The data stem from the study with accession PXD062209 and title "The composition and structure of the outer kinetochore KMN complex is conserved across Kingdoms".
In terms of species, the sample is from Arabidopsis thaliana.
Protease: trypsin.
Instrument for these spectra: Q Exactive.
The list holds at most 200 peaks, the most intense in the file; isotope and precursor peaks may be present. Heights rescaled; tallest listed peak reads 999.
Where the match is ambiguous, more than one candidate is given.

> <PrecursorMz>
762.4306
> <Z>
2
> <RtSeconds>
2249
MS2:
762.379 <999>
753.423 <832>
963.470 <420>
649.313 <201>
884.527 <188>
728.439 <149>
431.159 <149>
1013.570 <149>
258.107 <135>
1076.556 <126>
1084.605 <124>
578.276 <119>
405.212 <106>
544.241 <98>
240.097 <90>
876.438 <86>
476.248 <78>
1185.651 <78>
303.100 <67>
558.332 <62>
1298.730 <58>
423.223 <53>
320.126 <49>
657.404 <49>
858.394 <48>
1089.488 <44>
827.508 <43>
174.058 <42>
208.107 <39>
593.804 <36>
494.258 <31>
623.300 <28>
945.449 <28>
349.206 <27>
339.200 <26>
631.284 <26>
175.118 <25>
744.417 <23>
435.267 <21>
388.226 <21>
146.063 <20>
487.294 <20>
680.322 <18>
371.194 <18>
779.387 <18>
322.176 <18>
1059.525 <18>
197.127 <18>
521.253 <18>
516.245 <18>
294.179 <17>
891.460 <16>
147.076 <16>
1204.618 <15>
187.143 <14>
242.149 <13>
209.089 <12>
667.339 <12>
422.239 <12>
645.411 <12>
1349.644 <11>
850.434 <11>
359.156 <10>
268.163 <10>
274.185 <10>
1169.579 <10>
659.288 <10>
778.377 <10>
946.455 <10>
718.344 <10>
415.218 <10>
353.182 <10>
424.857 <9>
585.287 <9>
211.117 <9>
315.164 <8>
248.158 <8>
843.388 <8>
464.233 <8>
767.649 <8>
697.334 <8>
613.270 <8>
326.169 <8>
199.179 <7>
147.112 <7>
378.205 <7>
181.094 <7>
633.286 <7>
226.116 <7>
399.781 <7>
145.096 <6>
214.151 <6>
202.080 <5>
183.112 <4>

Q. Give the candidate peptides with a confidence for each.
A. QPLTAEGVAVAVNVR
Reliability: 0.99

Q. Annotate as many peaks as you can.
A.
mz,ion
753.423,prec-H2O^2+
884.527,y9
728.439,y7
1013.570,y10
258.107,internal-AEG
1084.605,y11
240.097,internal-AEG-H2O
1185.651,y12
558.332,y5
1298.730,y13
423.223,b4-NH3
657.404,y6
827.508,y8
208.107,b2-H2O
494.258,b5-NH3
623.300,b6-NH3
339.200,b3
175.118,y1
388.226,y3
487.294,y4
680.322,b7-NH3
779.387,b8-NH3
322.176,b3-NH3
242.149,internal-AVA
209.089,b2-NH3
422.239,b4-H2O
850.434,b9-NH3
359.156,internal-TAEG
274.185,y2
415.218,internal-LTAE
697.334,b7
226.116,b2

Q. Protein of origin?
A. Ubiquitin domain-containing protein DSK2a (DSK2A, Q9SII9), residues 9 to 23 (shared; other genes: 2).

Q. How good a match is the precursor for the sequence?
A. Theoretical m/z 762.4306; mass error -0.1 ppm.

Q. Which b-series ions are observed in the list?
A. b2, b3 and b7.

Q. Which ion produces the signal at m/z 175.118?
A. m/z 175.118, ion y1, the last residue (R), charge 1+.